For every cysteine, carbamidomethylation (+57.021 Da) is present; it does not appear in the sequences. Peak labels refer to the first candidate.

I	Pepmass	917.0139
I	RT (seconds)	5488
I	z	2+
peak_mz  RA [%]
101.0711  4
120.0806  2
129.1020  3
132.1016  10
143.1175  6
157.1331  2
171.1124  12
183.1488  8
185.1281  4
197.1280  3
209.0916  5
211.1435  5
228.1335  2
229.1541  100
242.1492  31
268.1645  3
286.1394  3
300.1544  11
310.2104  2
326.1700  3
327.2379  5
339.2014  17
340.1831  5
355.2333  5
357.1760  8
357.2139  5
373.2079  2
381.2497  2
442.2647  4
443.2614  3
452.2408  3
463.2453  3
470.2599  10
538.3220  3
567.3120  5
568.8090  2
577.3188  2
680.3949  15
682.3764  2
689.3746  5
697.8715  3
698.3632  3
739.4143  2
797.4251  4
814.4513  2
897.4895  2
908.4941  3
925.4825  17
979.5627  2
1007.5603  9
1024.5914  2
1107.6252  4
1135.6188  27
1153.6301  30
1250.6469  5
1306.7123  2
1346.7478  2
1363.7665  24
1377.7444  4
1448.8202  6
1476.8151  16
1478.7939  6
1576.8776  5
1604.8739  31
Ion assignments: [(132.1016, "y1 +L"), (229.1541, "y2 +P"), (357.2139, "y3 +Q"), (1153.6301, "y11"), (577.3188, "y11²⁺"), (1363.7665, "y13 +PI"), (1478.7939, "y14 +D"), (171.1124, "b2 +GL"), (242.1492, "b3 +A"), (355.2333, "b4 +L"), (470.2599, "b5 +D"), (567.3120, "b6 +P"), (680.3949, "b7 +I"), (1306.7123, "b13"), (1377.7444, "b14 +A"), (689.3746, "b14²⁺"), (1476.8151, "b15 +V"), (1604.8739, "b16 +Q"), (211.1435, "y2-H2O"), (339.2014, "y3-H2O"), (340.1831, "y3-NH3"), (1135.6188, "y11-H2O"), (568.8090, "y11-NH3²⁺"), (1346.7478, "y13-NH3"), (143.1175, "a2"), (327.2379, "a4"), (442.2647, "a5"), (1448.8202, "a15"), (1576.8776, "a16"), (908.4941, "precursor-NH3²⁺"), (157.1331, "internal-LA-CO"), (185.1281, "internal-LA"), (228.1335, "internal-VQ"), (268.1645, "internal-IPG"), (300.1544, "internal-ALD"), (326.1700, "internal-LDP"), (101.0711, "imm Q")]
Match: GLALDPIPGRQSTAVQPL
Confidence: 99%
Monoisotopic mass: 1832.0156 Da
Protein: Protein bassoon (BSN, Q9UPA5)
Protein's organism: Homo sapiens
Residues whose order the peaks leave open: G1-L2, P8-T13

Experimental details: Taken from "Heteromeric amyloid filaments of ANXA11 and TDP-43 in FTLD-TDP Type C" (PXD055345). In terms of species, the sample is from Homo sapiens. Sample details: material: prefrontal cortex, sarkosyl-insoluble filament extract; clinical group: FTLD-TDP type C; extract: sarkosyl-insoluble, chymotrypsin digest; fraction: 4. Proteins were proteolysed with chymotrypsin. Acquisition: HCD on Q Exactive Plus.